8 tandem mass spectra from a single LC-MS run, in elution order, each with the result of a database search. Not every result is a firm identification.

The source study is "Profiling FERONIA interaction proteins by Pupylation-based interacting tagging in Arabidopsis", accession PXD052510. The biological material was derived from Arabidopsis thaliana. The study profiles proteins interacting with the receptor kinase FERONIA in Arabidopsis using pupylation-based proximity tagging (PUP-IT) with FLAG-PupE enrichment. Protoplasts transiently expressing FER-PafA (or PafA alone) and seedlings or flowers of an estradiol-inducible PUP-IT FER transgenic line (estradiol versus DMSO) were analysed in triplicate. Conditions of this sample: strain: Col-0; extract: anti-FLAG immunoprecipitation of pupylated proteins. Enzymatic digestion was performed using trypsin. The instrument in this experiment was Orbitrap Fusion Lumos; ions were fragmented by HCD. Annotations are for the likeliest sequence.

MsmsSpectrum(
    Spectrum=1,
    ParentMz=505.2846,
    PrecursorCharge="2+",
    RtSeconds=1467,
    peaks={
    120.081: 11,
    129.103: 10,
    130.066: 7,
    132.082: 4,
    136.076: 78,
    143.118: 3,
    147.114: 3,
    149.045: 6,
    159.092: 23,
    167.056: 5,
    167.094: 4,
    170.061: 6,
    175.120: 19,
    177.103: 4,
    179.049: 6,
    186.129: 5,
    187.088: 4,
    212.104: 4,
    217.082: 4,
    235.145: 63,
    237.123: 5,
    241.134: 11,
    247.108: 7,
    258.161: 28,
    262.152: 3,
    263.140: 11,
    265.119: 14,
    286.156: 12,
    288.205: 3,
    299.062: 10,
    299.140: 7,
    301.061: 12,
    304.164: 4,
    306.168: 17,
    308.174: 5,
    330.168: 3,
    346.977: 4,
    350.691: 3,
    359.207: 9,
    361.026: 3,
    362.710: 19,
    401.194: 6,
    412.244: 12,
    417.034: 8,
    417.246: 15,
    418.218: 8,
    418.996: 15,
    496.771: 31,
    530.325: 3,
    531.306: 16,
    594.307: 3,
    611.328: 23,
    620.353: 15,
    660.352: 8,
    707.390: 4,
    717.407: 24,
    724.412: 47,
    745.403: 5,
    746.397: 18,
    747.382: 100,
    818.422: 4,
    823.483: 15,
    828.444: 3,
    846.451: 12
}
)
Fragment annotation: y1 +R = 175.120, y2 +E = 304.164, y3 +I = 417.246, y4 +H[+57.0215] = 611.328, y4++ = 306.168, y5 +I = 724.412, y5++ = 362.710, y6 +V = 823.483, y6++ = 412.244, b2 +WV = 286.156, y4-NH3 = 594.307, y5-NH3 = 707.390, a2 = 258.161, parent-NH3++ = 496.771, imm W = 159.092
Possible peptides: {"WVIH[+57.0215]IER": 0.75}
Measured neutral mass: 1008.555 Da

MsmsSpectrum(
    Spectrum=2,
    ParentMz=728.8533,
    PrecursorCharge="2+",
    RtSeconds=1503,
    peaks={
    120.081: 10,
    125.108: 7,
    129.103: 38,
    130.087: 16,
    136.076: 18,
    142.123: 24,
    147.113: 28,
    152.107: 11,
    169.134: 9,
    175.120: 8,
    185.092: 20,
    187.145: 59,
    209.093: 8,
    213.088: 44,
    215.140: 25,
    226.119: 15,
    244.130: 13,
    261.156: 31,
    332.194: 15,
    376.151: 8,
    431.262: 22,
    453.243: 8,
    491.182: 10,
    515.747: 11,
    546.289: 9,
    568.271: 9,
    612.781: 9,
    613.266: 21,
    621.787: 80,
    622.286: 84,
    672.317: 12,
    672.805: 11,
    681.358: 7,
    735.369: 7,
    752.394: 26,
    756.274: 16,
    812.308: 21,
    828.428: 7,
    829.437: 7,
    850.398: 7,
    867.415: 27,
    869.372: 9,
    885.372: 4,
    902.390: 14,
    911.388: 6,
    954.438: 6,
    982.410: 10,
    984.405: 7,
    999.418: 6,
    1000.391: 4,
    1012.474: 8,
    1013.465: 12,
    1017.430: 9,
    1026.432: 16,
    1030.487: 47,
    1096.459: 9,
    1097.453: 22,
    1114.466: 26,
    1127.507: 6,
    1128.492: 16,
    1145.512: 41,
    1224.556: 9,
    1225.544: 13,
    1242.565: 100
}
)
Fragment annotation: y1 +K = 147.113, y2 +N = 261.156, y3 +A = 332.194, y4 +V = 431.262, y5 +D[+21.9819] = 568.271, y6 +L = 681.358, y7 +A = 752.394, y8 +D = 867.415, y9 +Y = 1030.487, y9++ = 515.747, y10 +D = 1145.512, y11 +P = 1242.565, y11++ = 621.787, b2 +LT = 215.140, y1-H2O = 129.103, y1-NH3 = 130.087, y2-NH3 = 244.130, y7-NH3 = 735.369, y8-NH3 = 850.398, y9-H2O = 1012.474, y9-NH3 = 1013.465, y10-H2O = 1127.507, y10-NH3 = 1128.492, y11-H2O = 1224.556, y11-NH3 = 1225.544, y11-H2O++ = 612.781, a2 = 187.145, internal PD-CO = 185.092, internal PD = 213.088, internal PDY = 376.151, internal PDYD = 491.182, imm Y = 136.076, y11++ M+1 = 622.286
Possible peptides: {"LTPDYDALDVANK, carrying a sodium ion in place of a proton (+21.982 Da) at an undetermined site": 0.90}
Measured neutral mass: 1455.692 Da

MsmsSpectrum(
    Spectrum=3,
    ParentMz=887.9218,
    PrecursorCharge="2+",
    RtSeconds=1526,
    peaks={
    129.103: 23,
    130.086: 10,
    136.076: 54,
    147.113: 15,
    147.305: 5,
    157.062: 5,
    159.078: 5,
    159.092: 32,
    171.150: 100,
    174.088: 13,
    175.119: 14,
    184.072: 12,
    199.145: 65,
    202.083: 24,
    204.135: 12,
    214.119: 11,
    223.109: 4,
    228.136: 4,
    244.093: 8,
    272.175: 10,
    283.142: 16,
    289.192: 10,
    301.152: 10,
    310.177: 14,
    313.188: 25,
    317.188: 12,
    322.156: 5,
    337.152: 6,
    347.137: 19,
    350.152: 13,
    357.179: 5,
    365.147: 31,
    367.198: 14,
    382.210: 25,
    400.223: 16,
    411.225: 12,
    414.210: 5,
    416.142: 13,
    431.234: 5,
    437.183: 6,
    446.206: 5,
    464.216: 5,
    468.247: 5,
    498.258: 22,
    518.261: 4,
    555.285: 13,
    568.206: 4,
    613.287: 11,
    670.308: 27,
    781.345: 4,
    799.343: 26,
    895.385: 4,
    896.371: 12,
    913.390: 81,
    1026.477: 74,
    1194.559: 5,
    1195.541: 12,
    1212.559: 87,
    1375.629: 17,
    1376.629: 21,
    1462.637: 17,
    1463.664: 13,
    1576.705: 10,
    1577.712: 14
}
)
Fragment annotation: y1 +K = 147.113, y2 +Y = 310.177, y3 +T = 411.225, y4 +S = 498.258, y5 +D[+57.0215] = 670.308, y6 +E = 799.343, y7 +N = 913.390, y8 +L = 1026.477, y9 +W = 1212.559, y10 +Y = 1375.629, y12 +NS = 1576.705, b2 +VV = 199.145, b3 +N = 313.188, b4 +S = 400.223, y1-H2O = 129.103, y1-NH3 = 130.086, y6-H2O = 781.345, y7-H2O = 895.385, y7-NH3 = 896.371, y9-H2O = 1194.559, y9-NH3 = 1195.541, b4-H2O = 382.210, a2 = 171.150, internal NS-CO = 174.088, internal NS-H2O = 184.072, internal NS = 202.083, internal VN = 214.119, internal LN = 228.136, internal NE = 244.093, internal VNS-H2O = 283.142, internal VNS = 301.152, internal YW-CO = 322.156, internal NSY-H2O = 347.137, internal YW = 350.152, internal LNE = 357.179, internal NSY = 365.147, internal NED[+57.0215] = 416.142, internal SYW = 437.183, internal VNSY = 464.216, imm Y = 136.076, imm W = 159.092, y10 M+1 = 1376.629, y12 M+1 = 1577.712
Possible peptides: {"VVNSYWLNED[+57.0215]STYK": 0.55, "VVNSYWLNE[+57.0215]DSTYK": 0.20}
Same sequence; the site is what is uncertain.
Measured neutral mass: 1773.829 Da

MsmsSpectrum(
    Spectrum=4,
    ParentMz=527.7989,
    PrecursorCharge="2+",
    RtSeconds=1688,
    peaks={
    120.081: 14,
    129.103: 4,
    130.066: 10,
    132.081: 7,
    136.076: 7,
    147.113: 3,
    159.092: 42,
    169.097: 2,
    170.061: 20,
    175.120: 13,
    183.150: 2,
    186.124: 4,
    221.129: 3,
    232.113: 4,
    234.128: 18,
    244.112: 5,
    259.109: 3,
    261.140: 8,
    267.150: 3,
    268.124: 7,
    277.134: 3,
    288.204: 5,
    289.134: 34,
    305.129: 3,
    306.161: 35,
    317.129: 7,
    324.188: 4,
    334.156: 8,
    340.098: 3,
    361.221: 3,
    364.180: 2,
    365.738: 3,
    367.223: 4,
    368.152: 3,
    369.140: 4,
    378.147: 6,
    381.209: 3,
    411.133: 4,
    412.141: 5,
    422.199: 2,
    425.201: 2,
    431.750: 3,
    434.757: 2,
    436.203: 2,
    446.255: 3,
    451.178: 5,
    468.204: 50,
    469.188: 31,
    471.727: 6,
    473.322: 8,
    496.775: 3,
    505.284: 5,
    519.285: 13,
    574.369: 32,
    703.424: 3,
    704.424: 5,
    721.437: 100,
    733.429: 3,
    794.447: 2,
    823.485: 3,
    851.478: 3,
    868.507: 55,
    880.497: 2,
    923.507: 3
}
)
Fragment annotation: y1 +R = 175.120, y2 +L = 288.204, y3 +K[+57.0215] = 473.322, y4 +T = 574.369, y5 +F = 721.437, y5++ = 361.221, y6 +F = 868.507, y6++ = 434.757, b2 +WF = 334.156, y5-H2O = 703.424, y6-NH3 = 851.478, a2 = 306.161, parent-NH3++ = 519.285, imm F = 120.081, imm W = 159.092
Possible peptides: {"WFFTK[+57.0215]LR": 0.90}
PTMs: carbamidomethylation on K5; Measured neutral mass: 1053.583 Da

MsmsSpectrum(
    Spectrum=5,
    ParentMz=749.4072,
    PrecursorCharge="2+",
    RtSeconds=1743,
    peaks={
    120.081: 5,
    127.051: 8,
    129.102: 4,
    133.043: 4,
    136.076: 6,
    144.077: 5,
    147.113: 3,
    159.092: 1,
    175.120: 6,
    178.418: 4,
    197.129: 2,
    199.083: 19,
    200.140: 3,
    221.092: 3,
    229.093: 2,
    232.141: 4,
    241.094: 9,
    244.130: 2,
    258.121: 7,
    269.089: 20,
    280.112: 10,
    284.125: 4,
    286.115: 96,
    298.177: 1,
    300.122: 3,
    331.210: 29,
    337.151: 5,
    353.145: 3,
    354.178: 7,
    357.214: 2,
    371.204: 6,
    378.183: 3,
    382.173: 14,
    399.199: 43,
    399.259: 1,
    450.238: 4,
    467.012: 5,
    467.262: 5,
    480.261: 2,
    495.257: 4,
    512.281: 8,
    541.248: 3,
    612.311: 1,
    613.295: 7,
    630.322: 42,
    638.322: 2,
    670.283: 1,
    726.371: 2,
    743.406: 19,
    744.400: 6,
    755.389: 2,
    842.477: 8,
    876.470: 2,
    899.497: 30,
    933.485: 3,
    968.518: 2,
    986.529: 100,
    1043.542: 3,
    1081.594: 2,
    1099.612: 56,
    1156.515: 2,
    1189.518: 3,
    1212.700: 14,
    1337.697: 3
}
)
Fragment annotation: y1 +R = 175.120, y2 +G = 232.141, y3 +V = 331.210, y6 +PSD = 630.322, y7 +I = 743.406, y8 +V = 842.477, y9 +G = 899.497, y10 +S = 986.529, y11 +I = 1099.612, y12 +L = 1212.700, b2 +[+57.0215]-NN = 286.115, b3 +L = 399.199, b4 +I = 512.281, y6-H2O = 612.311, y6-NH3 = 613.295, y10-H2O = 968.518, y11-H2O = 1081.594, b2-NH3 = 269.089, b3-NH3 = 382.173, b4-NH3 = 495.257, b6-H2O = 638.322, a1 = 144.077, a2 = 258.121, a3 = 371.204, internal SGV = 244.130, internal IPS = 298.177, internal PSD = 300.122, internal ISGV = 357.214
Possible peptides: {"[+57.0215]-NNLISGVIPSDVGR": 0.65}
Measured neutral mass: 1496.800 Da

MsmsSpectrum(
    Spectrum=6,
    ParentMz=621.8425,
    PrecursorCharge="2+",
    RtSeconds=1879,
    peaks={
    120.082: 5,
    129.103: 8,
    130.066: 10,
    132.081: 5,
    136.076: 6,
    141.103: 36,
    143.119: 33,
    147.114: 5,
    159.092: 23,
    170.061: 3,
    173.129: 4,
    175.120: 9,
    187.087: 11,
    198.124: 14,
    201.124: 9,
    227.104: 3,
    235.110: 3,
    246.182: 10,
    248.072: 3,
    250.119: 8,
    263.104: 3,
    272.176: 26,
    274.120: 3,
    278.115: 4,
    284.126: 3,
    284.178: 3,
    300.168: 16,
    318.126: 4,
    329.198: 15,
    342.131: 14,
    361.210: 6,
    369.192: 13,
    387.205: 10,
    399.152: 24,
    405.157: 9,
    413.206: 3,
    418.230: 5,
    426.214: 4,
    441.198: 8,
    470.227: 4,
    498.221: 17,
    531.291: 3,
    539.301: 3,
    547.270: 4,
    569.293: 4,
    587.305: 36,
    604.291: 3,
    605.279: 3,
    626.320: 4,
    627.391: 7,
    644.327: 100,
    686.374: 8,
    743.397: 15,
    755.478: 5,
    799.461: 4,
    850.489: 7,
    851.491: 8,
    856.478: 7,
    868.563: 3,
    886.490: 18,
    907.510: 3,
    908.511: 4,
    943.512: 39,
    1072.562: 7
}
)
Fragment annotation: y1 +K = 147.114, y2 +V = 246.182, y3 +D[+57.0215] = 418.230, y4 +E = 547.270, y5 +P = 644.327, y6 +V = 743.397, y7 +L = 856.478, y8 +S = 943.512, b2 +LW = 300.168, b3 +S = 387.205, y1-H2O = 129.103, y5-H2O = 626.320, b3-H2O = 369.192, a2 = 272.176, internal PED[+57.0215] = 399.152, internal VPED[+57.0215] = 498.221, imm W = 159.092
Possible peptides: {"LWSLVPED[+57.0215]VK": 0.45, "LWSLVPE[+57.0215]DVK": 0.30}
Same sequence; the site is what is uncertain.
Measured neutral mass: 1241.670 Da

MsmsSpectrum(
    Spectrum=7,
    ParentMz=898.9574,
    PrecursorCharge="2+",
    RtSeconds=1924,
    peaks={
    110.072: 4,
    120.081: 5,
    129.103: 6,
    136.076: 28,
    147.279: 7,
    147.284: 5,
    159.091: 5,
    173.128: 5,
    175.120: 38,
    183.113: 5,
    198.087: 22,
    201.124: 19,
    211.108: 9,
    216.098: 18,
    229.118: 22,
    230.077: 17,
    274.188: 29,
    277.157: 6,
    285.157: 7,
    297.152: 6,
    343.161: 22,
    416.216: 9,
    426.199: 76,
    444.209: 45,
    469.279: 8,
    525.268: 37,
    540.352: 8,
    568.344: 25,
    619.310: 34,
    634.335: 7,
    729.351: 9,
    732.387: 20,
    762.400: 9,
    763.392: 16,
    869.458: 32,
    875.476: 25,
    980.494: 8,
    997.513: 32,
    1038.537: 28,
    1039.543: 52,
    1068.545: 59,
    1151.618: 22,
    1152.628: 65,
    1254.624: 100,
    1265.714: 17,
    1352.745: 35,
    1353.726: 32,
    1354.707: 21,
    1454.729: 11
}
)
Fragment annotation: y1 +R = 175.120, y2 +V = 274.188, y5 +SEE = 619.310, y6 +L = 732.387, y7 +H = 869.458, y8 +Q = 997.513, y9 +A = 1068.545, y10 +W = 1254.624, y12 +TV = 1454.729, b2 +[+27.9949]-SL = 229.118, b3 +N = 343.161, b4 +T = 444.209, b6 +VW = 729.351, y8-NH3 = 980.494, b2-H2O = 211.108, b4-H2O = 426.199, b5-H2O = 525.268, a2 = 201.124, a4 = 416.216, internal NT-H2O = 198.087, internal NT = 216.098, imm H = 110.072, imm W = 159.091
Possible peptides: {"[+27.9949]-SLNTVWAQHLSEEVR": 0.85}
PTMs: formylation on the N-terminus; Measured neutral mass: 1795.900 Da

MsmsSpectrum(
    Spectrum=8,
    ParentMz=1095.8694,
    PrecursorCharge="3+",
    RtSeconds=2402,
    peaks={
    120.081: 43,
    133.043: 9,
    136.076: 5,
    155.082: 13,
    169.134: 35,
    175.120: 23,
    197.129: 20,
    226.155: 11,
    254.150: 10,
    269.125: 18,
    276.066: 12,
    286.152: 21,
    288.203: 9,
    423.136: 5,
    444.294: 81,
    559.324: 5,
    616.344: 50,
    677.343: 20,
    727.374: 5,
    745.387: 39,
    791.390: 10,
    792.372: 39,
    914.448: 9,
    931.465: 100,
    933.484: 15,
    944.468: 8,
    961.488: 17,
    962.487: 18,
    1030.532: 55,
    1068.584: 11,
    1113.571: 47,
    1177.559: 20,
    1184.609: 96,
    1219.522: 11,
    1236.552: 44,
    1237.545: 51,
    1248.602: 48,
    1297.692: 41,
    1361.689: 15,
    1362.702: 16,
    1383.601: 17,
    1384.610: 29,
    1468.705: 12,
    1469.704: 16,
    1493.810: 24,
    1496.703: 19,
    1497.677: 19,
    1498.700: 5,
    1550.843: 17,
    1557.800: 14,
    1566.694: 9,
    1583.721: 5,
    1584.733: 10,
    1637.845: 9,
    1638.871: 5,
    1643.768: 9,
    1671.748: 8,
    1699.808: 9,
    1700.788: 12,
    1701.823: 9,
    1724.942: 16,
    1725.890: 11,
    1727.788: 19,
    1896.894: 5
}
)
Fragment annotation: y1 +R = 175.120, y2 +I = 288.203, y4 +GV = 444.294, y5 +D = 559.324, y6 +G = 616.344, y7 +E = 745.387, y8 +W = 931.465, y9 +V = 1030.532, y10 +M[+15.9949] = 1177.559, y11 +A = 1248.602, y12 +I = 1361.689, y14 +PV = 1557.800, b2 +ER = 286.152, b5 +PFF = 677.343, b6 +N = 791.390, b8 +GL = 961.488, b10 +C[+57.0215]D = 1236.552, b11 +F = 1383.601, b12 +L = 1496.703, b13 +S = 1583.721, b13++ = 792.372, b15 +SG = 1727.788, y7-H2O = 727.374, y8-NH3 = 914.448, y10-CH4SO = 1113.571, y11-CH4SO = 1184.609, y12-CH4SO = 1297.692, y14-CH4SO = 1493.810, y15-CH4SO = 1550.843, b2-NH3 = 269.125, b8-NH3 = 944.468, b10-NH3 = 1219.522, b13-NH3 = 1566.694, a12 = 1468.705, internal GP = 155.082, internal PV-CO = 169.134, internal PV = 197.129, internal GPV = 254.150, internal C[+57.0215]D = 276.066, internal C[+57.0215]DF = 423.136, imm F = 120.081, imm C(cam) = 133.043, b8 M+1 = 962.487, b10 M+1 = 1237.545, y12 M+1 = 1362.702, b11 M+1 = 1384.610, a12 M+1 = 1469.704, b13 M+1 = 1584.733
Possible peptides: {"ERPFFNGLC[+57.0215]DFLSSGPVIAM[+15.9949]VWEGDGVIR at M+1": 0.65, "ERPFFN[+0.9840]GLC[+57.0215]DFLSSGPVIAM[+15.9949]VWEGDGVIR": 0.30}
A deamidated peptide is hard to tell from a heavier isotope of the unmodified one.
Measured neutral mass: 3284.586 Da (M+1 peak)